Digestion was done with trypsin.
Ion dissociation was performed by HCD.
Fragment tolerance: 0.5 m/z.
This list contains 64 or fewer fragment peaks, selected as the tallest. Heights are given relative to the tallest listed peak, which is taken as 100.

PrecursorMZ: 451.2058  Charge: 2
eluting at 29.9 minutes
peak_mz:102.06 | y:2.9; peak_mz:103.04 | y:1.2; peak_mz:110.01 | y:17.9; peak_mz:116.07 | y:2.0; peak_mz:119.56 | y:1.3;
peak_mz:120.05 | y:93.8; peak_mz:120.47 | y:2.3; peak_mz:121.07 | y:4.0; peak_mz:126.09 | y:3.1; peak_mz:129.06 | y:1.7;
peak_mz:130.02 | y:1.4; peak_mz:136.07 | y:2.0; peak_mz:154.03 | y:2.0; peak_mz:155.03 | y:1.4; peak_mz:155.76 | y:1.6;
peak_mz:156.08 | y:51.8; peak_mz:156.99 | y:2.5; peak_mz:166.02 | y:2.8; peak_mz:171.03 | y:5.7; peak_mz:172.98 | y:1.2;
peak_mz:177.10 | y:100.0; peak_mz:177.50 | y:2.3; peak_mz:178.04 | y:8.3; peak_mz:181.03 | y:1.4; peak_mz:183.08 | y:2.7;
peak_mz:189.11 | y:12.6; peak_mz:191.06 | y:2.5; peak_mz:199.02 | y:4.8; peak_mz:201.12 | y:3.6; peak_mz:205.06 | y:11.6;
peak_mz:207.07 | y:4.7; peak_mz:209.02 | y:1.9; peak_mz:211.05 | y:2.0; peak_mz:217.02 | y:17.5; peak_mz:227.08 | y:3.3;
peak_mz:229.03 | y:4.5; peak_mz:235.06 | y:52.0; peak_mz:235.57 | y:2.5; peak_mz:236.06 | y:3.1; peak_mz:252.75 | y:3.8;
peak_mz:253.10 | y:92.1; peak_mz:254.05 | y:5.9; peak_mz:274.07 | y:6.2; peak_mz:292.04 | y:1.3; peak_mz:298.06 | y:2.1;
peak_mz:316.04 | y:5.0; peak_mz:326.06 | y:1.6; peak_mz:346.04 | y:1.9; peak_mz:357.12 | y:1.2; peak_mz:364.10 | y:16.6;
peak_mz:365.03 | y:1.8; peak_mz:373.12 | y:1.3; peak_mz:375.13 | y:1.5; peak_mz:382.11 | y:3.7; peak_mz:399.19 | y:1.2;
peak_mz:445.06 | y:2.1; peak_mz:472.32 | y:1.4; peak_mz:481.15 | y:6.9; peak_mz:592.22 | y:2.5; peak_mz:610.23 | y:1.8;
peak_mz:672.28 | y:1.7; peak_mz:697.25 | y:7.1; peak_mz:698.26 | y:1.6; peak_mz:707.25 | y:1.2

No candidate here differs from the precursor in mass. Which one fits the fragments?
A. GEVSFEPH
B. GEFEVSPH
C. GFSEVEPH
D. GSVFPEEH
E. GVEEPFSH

The peptide is GFSEVEPH (C). Looking at matched b and y ions, we get 4 for A, 2 for B, 8 for C, 1 for D and 3 for E.

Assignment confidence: 99%
Assignments:
177.10 → a(2)
120.05 → Imm-F
253.10 → y(2)
235.06 → y(2)-H2O
156.08 → y(1)
110.01 → Imm-H
364.10 → y(3)-H2O
205.06 → b(2)
697.25 → y(6)
481.15 → y(4)
274.07 → b(3)-H2O
382.11 → y(3)
592.22 → y(5)-H2O
365.03 → y(3)-H2O M+1
698.26 → y(6) M+1